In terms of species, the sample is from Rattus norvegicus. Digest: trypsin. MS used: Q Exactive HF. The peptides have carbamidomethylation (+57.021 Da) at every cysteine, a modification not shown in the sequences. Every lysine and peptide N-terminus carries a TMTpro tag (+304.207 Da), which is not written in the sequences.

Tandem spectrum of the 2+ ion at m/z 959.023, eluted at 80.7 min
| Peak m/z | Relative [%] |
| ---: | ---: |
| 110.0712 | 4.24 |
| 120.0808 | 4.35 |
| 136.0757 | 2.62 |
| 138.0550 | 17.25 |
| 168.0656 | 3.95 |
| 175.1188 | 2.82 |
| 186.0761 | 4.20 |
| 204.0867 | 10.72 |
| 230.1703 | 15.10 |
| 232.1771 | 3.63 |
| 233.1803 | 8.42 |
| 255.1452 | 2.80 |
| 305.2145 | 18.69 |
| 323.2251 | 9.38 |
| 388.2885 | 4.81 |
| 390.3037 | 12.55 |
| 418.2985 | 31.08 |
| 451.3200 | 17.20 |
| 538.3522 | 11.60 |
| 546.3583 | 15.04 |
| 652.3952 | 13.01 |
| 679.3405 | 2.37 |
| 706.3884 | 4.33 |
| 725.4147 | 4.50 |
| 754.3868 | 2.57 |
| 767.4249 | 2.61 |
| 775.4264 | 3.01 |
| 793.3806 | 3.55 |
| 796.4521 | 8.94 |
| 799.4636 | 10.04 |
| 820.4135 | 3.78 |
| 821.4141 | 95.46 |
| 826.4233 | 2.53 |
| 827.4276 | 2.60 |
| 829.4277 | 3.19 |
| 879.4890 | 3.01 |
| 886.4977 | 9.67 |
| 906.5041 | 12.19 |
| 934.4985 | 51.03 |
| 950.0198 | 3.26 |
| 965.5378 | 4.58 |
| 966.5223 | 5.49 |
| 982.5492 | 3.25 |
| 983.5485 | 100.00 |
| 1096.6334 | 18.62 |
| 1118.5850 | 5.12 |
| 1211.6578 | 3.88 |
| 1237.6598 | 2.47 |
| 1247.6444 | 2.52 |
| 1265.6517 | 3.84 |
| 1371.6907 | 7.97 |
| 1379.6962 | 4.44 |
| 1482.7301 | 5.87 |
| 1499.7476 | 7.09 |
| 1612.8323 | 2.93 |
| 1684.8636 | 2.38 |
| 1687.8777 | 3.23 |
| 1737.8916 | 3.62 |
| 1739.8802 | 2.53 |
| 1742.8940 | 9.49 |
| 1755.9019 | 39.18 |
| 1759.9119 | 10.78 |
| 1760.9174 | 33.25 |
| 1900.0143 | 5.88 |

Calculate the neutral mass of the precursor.
The neutral mass is 1916.031 Da, from (m/z − 1.00728) × 2.

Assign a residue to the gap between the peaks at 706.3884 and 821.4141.
The residue mass of aspartate (D) is 115.0269, which matches the gap of 115.0257.

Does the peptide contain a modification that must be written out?
Nope.

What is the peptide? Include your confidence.
IQCDIPSFNSK
Conf.: secure

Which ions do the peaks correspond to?
451.32 y1, 538.35 y2, 652.40 y3, 799.46 y4, 886.50 y5, 983.55 y6, 1096.63 y7, 1211.66 y8, 1371.69 y9, 1499.75 y10, 418.30 b1, 546.36 b2, 706.39 b3, 821.41 b4, 934.50 b5, 1118.59 b7, 1265.65 b8, 1379.70 b9, 965.54 y6-H2O, 966.52 y6-NH3, 1482.73 y10-NH3, 1247.64 b8-H2O, 390.30 a1, 906.50 a5, 1237.66 a8, 950.02 parent-H2O 2+, 120.08 immonium F, 305.21 tag ion

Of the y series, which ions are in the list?
y1, y2, y3, y4, y5, y6, y7, y8, y9 and y10.

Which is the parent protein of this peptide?
Integrin subunit alpha D (Itgam, A0A0G2K4L8), residues 1030 to 1040 (other genes whose proteins hold it: 1).

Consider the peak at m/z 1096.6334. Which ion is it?
It is y7 at m/z 1096.6334: the last 7 residues (IPSFNSK), charge 1+.